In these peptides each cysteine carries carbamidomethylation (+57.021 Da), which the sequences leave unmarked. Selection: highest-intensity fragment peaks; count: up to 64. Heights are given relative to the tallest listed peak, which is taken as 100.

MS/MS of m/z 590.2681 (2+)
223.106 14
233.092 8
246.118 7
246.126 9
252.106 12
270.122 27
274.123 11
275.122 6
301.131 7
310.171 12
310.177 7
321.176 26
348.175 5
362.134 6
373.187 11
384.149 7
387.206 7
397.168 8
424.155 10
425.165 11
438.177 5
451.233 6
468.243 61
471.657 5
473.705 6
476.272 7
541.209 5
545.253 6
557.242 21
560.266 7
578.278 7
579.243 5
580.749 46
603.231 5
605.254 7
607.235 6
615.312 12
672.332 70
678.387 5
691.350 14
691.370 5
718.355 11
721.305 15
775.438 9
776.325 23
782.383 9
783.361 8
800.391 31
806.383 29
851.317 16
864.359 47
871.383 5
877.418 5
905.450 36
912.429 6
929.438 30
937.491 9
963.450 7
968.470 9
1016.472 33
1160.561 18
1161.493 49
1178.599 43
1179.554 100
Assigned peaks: y3 +SSK (321.176) | y4 +F (468.243) | y5 +F (615.312) | y6 +G (672.332) | y7 +Q (800.391) | y8 +E (929.438) | y9 +S (1016.472) | y7-H2O (782.383) | y7-NH3 (783.361) | b2-H2O (233.092) | b3-H2O (362.134) | a2 (223.106)
Top hit: YSEQGFFSSK, near certain, 99%
Mods: none
Molecular formula: C54H74N12O18
Theoretical neutral mass: 1178.5244 Da
Backbone bonds with an ion: 7 of 9
Organism: Saccharomyces cerevisiae
Order taken from the database: S8-K10

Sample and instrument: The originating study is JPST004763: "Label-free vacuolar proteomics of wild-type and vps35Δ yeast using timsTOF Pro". Material from Saccharomyces cerevisiae was analysed. Conditions of this sample: strain: BY4741; material: isolated vacuoles; genotype: vps35 deletion; time: stationary phase. The protein sample was treated with trypsin for digestion. MS instrument: timsTOF Pro.